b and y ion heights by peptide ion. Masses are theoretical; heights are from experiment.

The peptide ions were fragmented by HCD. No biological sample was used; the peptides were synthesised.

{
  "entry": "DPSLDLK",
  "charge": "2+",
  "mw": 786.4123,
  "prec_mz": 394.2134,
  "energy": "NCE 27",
  "mz_values": [147.113, 213.087, 260.197, 288.174, 300.119, 336.700, 375.224, 413.203, 488.308, 528.230, 575.340, 641.314, 672.393],
  "intensity_values": [32, 24, 100, 1, 12, 67, 26, 30, 17, 12, 92, 1, 9],
  "ion": ["y1", "b2", "y2", "y5++", "b3", "y6++", "y3", "b4", "y4", "b5", "y5", "b6", "y6"]
}

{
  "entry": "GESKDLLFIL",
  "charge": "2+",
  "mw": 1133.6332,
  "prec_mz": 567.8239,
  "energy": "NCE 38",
  "mz_values": [132.102, 187.071, 245.186, 274.103, 315.658, 402.198, 431.276, 517.225, 539.313, 630.309, 743.393, 890.462, 1003.546],
  "intensity_values": [54, 15, 58, 7, 1, 10, 1, 48, 6, 71, 100, 60, 3],
  "ion": ["y1", "b2", "y2", "b3", "b6++", "b4", "y7++", "b5", "y9++", "b6", "b7", "b8", "b9"]
}

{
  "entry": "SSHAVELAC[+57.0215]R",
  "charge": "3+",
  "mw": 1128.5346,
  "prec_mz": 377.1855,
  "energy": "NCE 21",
  "mz_values": [175.119, 203.597, 241.622, 260.139, 306.143, 312.130, 335.150, 362.685, 374.195, 383.167, 406.187, 478.243, 482.236, 519.271, 521.759, 611.278, 648.313, 724.362],
  "intensity_values": [7, 13, 4, 14, 11, 5, 43, 7, 7, 16, 100, 2, 22, 47, 2, 56, 8, 8],
  "ion": ["y1", "y3++", "b5++", "y4++", "b6++", "b3", "y2", "b7++", "y6++", "b4", "y3", "y8++", "b5", "y4", "y9++", "b6", "y5", "b7"]
}

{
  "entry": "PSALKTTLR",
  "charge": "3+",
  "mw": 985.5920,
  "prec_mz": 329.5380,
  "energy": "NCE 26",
  "mz_values": [175.119, 185.092, 195.129, 245.653, 249.158, 256.129, 288.203, 299.682, 309.700, 350.205, 366.242, 369.213, 389.251, 401.761, 406.747, 445.277, 490.298, 497.308, 618.393, 731.477],
  "intensity_values": [16, 11, 2, 5, 3, 42, 26, 5, 11, 2, 17, 16, 69, 17, 1, 100, 100, 7, 40, 13],
  "ion": ["y1", "b2", "y3++", "y4++", "b5++", "b3", "y2", "b6++", "y5++", "b7++", "y6++", "b4", "y3", "y7++", "b8++", "y8++", "y4", "b5", "y5", "y6"]
}

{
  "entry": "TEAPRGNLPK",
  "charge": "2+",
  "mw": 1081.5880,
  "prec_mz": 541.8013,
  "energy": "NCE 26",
  "mz_values": [147.113, 231.098, 244.166, 302.135, 357.250, 391.238, 420.222, 426.756, 468.749, 491.277, 726.353, 781.468, 839.437, 852.505],
  "intensity_values": [3, 21, 78, 8, 2, 11, 7, 66, 7, 3, 10, 14, 100, 17],
  "ion": ["y1", "b2", "y2", "b3", "y3", "y7++", "b8++", "y8++", "b9++", "y9++", "b7", "y7", "b8", "y8"]
}

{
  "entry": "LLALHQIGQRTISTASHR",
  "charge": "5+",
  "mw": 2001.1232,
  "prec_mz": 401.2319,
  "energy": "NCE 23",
  "mz_values": [156.593, 175.119, 200.109, 227.175, 235.627, 274.681, 286.151, 298.213, 312.178, 329.667, 386.211, 399.210, 405.218, 436.733, 442.913, 470.247, 485.599, 531.285, 568.980, 571.295, 578.813, 592.659, 607.323, 616.367, 658.327, 663.865, 676.414, 727.895, 796.424],
  "intensity_values": [6, 10, 19, 52, 13, 3, 9, 3, 18, 8, 1, 100, 9, 3, 5, 39, 8, 71, 33, 12, 3, 37, 19, 7, 8, 9, 2, 11, 2],
  "ion": ["y2++", "y1", "y3++", "b2", "y4++", "b5++", "y5++", "b3", "y2", "y6++", "y10+++", "y3", "y11+++", "y8++", "y12+++", "y4", "y13+++", "y14+++", "y15+++", "y5", "y10++", "y16+++", "y11++", "b11++", "y6", "y12++", "b6", "y13++", "y14++"]
}